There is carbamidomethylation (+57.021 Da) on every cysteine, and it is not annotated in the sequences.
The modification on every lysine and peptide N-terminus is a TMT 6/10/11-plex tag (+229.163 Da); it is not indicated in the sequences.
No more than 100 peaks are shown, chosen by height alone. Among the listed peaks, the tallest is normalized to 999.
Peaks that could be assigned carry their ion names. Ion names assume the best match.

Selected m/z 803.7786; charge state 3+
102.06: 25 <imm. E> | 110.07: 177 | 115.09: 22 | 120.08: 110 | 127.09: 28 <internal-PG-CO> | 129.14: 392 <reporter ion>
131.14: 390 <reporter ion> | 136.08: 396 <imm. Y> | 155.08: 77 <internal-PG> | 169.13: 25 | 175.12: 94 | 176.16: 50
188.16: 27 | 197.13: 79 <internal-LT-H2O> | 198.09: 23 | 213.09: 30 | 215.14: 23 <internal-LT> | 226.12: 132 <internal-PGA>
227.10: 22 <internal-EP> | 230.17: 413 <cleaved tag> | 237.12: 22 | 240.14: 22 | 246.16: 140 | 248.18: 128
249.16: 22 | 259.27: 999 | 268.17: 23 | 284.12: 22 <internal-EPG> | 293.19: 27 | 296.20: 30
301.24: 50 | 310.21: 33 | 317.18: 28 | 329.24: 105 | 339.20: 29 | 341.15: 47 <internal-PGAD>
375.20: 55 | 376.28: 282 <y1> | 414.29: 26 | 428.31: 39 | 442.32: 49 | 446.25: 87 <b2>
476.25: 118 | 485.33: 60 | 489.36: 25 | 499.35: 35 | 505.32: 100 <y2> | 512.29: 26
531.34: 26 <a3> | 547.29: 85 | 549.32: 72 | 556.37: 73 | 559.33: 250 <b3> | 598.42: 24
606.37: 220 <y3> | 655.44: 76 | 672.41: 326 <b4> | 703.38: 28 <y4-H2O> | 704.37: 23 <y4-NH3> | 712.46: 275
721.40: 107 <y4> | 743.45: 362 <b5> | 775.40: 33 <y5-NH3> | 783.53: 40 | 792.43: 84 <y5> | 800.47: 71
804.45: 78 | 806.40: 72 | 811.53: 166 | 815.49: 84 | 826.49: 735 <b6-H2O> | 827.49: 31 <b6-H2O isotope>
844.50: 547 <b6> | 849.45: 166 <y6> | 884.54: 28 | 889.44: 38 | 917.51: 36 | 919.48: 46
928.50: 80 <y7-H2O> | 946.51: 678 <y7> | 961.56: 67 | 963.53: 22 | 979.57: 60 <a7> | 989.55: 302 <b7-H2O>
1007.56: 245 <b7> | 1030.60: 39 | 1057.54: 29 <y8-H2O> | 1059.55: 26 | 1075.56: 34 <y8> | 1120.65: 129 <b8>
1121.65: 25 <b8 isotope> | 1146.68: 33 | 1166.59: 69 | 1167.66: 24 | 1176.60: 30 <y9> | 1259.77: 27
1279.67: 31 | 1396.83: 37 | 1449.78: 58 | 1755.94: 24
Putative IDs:
* SELLATYLLTEPGADTEK (0.99)
Formula: C102[13C]8H179N21[15N]2O36; Monoisotopic mass: 2408.3092 Da; Precursor error: +2.0 ppm; Intensity explained: 62%; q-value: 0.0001; Measured neutral mass: 2408.314 Da

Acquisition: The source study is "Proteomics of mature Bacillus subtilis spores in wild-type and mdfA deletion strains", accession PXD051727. Sample from Bacillus subtilis PY79. Sample conditions: strain: PY79; material: mature spores; extract: high pH reversed-phase peptide fraction; fraction: 4. enzyme=trypsin. Instrument of acquisition: Orbitrap Fusion.